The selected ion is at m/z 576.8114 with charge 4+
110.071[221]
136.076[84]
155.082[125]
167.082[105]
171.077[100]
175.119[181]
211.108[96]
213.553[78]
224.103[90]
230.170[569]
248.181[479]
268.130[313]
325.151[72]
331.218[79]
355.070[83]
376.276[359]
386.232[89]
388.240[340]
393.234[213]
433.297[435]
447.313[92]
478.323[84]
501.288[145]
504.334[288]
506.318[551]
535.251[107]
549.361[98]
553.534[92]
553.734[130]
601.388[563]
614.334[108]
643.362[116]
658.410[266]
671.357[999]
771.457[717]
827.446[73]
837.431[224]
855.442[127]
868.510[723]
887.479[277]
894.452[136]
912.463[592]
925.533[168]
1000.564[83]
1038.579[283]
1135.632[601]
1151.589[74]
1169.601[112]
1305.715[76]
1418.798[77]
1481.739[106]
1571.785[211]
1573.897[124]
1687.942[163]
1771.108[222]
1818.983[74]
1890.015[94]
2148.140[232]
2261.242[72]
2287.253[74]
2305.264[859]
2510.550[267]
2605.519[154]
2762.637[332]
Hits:
#1 [TMT6plex]-TGP[Oxidation]P[Oxidation]GPSGISGPP[Oxidation]GPP[Oxidation]GPAGK[TMT6plex]: strong, 90%
PTMs: a TMT 6/10/11-plex tag on the N-terminus, oxidation on P3, oxidation on P4, oxidation on P13, oxidation on P16 and a TMT 6/10/11-plex tag on K21; Calculated mass: 2303.2163 Da; Precursor error: +0.1 ppm; Intensity explained: 60%; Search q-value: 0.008; Protein: Collagen alpha-2(I) chain (COL1A2, P08123); Location: 795-815; Residues whose order the peaks leave open: P6-S7, I9-G11
Marked peaks:
| m/z | ion |
|---|---|
| 155.082 | internal GP |
| 171.077 | internal GP[Oxidation] |
| 211.108 | internal PP[Oxidation] |
| 230.170 | cleaved tag |
| 268.130 | internal P[Oxidation]GP |
| 325.151 | internal GPP[Oxidation]G |
| 331.218 | b1+ |
| 376.276 | y1+ |
| 386.232 | y6++ |
| 388.240 | b2+ |
| 433.297 | y2+ |
| 501.288 | b3+ |
| 504.334 | y3+ |
| 535.251 | internal PP[Oxidation]GPP[Oxidation]G |
| 601.388 | y4+ |
| 614.334 | b4+ |
| 643.362 | a5+ |
| 658.410 | y5+ |
| 671.357 | b5+ |
| 771.457 | y6+ |
| 827.446 | a7+ |
| 837.431 | b7-H2O+ |
| 855.442 | b7+ |
| 868.510 | y7+ |
| 894.452 | b8-H2O+ |
| 912.463 | b8+ |
| 925.533 | y8+ |
| 1038.579 | y9+ |
| 1135.632 | y10+ |
| 1151.589 | b11-H2O+ |
| 1169.601 | b11+ |

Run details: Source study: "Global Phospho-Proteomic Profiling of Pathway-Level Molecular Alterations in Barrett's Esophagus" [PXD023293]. This sample is of Homo sapiens origin. Conditions of this sample: material: esophageal biopsy; multiplexed: Barrett's esophagus, paired adjacent normal and non-Barrett's control biopsies. Protein cleavage by trypsin. The spectra were recorded on Q Exactive HF-X. Fragment m/z values are singly charged equivalents where a charge could be assigned, and as recorded otherwise.